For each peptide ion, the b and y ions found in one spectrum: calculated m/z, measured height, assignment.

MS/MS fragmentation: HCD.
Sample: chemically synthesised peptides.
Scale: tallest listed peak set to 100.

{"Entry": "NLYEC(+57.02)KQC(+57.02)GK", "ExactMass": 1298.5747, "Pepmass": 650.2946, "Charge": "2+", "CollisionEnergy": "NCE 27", "ms2": [[147.113, 6, "y1"], [204.134, 13, "y2"], [228.134, 51, "b2"], [364.165, 18, "y3"], [390.678, 3, "y6^2+"], [391.198, 27, "b3"], [455.199, 3, "y7^2+"], [492.223, 13, "y4"], [520.240, 6, "b4"], [536.731, 100, "y8^2+"], [577.242, 2, "b9^2+"], [593.273, 37, "y9^2+"], [620.318, 12, "y5"], [680.271, 2, "b5"], [780.349, 35, "y6"], [808.366, 2, "b6"], [909.392, 52, "y7"], [936.424, 6, "b7"], [1072.455, 85, "y8"], [1096.455, 6, "b8"], [1153.476, 3, "b9"]]}

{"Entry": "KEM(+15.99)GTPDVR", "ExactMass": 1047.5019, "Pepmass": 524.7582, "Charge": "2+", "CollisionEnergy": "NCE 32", "ms2": [[175.119, 7, "y1"], [258.145, 2, "b2"], [274.187, 100, "y2"], [405.180, 2, "b3"], [486.267, 9, "y4"], [563.249, 4, "b5"], [587.315, 2, "y5"], [644.336, 12, "y6"], [775.329, 30, "b7"], [791.372, 13, "y7"], [920.414, 11, "y8"]]}

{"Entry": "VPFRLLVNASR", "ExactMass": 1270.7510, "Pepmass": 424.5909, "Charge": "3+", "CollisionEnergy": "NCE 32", "ms2": [[175.119, 6, "y1"], [197.128, 2, "b2"], [262.151, 3, "y2"], [333.188, 7, "y3"], [363.737, 2, "b6^2+"], [447.231, 24, "y4"], [464.788, 4, "y8^2+"], [500.298, 1, "b4"], [538.322, 41, "y9^2+"], [546.299, 10, "y5"], [586.849, 100, "y10^2+"], [613.382, 2, "b5"], [659.383, 3, "y6"], [726.466, 6, "b6"], [772.468, 5, "y7"]]}

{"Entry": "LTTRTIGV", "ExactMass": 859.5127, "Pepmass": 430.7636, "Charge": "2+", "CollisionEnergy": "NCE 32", "ms2": [[118.086, 21, "y1"], [175.108, 27, "y2"], [215.139, 14, "b2"], [273.174, 2, "y5^2+"], [472.288, 8, "b4"], [545.341, 19, "y5"], [573.336, 20, "b5"], [646.388, 100, "y6"], [686.420, 14, "b6"], [743.441, 17, "b7"], [747.436, 98, "y7"]]}

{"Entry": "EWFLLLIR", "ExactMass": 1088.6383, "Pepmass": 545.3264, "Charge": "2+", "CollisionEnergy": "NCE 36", "ms2": [[175.119, 23, "y1"], [288.203, 17, "y2"], [316.129, 12, "b2"], [401.287, 46, "y3"], [514.371, 80, "y4"], [627.455, 73, "y5"], [774.524, 100, "y6"]]}